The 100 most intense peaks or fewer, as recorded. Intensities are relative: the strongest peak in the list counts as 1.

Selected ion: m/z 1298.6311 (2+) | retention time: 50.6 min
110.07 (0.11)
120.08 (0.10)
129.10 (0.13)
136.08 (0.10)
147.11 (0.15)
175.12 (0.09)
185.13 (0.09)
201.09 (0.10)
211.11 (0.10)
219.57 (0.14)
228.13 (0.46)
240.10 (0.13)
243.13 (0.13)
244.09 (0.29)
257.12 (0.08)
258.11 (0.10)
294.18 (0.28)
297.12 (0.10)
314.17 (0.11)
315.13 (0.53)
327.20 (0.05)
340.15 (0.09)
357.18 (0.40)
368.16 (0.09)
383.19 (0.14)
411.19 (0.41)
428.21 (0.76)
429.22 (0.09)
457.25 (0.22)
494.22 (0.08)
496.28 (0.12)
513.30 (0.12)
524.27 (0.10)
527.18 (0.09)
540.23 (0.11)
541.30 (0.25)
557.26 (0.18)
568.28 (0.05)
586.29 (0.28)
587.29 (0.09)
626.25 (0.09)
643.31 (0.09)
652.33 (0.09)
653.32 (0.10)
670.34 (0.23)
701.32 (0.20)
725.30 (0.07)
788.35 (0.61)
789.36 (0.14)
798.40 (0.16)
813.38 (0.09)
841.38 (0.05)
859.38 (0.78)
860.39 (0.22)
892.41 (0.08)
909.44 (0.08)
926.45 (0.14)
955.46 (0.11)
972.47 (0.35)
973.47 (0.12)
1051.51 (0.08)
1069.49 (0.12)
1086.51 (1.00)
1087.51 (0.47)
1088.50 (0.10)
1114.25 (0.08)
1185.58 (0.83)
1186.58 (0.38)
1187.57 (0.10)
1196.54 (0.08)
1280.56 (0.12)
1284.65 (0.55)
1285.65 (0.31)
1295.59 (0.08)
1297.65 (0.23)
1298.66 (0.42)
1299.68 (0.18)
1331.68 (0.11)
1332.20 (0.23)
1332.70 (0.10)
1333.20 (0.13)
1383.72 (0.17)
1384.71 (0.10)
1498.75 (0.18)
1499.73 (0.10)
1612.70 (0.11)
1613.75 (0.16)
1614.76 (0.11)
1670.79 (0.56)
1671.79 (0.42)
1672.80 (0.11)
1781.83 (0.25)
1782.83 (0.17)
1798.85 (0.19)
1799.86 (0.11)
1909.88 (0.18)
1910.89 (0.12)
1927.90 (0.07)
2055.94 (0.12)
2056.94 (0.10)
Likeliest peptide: LNEALEQQGDDVVVNLASDEYFK
Confidence: 99%
Modified residues: none | Molecular formula: C113H174N28O42 | Calculated mass: 2595.2340 Da | Explained intensity: 79% | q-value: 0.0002 | Precursor neutral mass: 2595.248 Da | Order not shown by the fragments: L1-N2
Explained peaks: 120.08 [imm(F)] | 129.10 [y1-H2O] | 136.08 [imm(Y)] | 147.11 [y1] | 185.13 [internal-AL] | 201.09 [internal-EA] | 211.11 [b2-NH3] | 228.13 [b2] | 240.10 [internal-EQ-H2O] | 243.13 [internal-LE] | 244.09 [internal-NE] | 257.12 [internal-QQ] | 258.11 [internal-EQ] | 294.18 [y2] | 297.12 [internal-NEA-H2O] | 314.17 [internal-EAL] | 315.13 [internal-NEA] | 327.20 [internal-VNL] | 340.15 [b3-NH3] | 357.18 [b3] | 411.19 [b4-NH3] | 428.21 [b4] | 429.22 [b4 M+1] | 457.25 [y3] | 513.30 [a5] | 524.27 [b5-NH3] | 541.30 [b5] | 568.28 [y4-H2O] | 586.29 [y4] | 587.29 [y4 M+1] | 652.33 [b6-H2O] | 653.32 [b6-NH3] | 670.34 [b6] | 701.32 [y5] | 788.35 [y6] | 798.40 [b7] | 841.38 [y7-H2O] | 859.38 [y7] | 860.39 [y7 M+1] | 909.44 [b8-NH3] | 926.45 [b8] | 972.47 [y8] | 973.47 [y8 M+1] | 1069.49 [y9-NH3] | 1086.51 [y9] | 1087.51 [y9 M+1] | 1185.58 [y10] | 1186.58 [y10 M+1] | 1187.57 [y10 M+2] | 1284.65 [y11] | 1285.65 [y11 M+1] | 1295.59 [b12-NH3] | 1383.72 [y12] | 1498.75 [y13] | 1613.75 [y14] | 1614.76 [y14 M+1] | 1670.79 [y15] | 1671.79 [y15 M+1] | 1672.80 [y15 M+2] | 1781.83 [y16-NH3] | 1782.83 [y16-NH3 M+1] | 1798.85 [y16] | 1799.86 [y16 M+1] | 1909.88 [y17-NH3] | 1910.89 [y17-NH3 M+1] | 2055.94 [y18] | 2056.94 [y18 M+1]

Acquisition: For digestion, trypsin was used. Mass spectrometer: Q Exactive.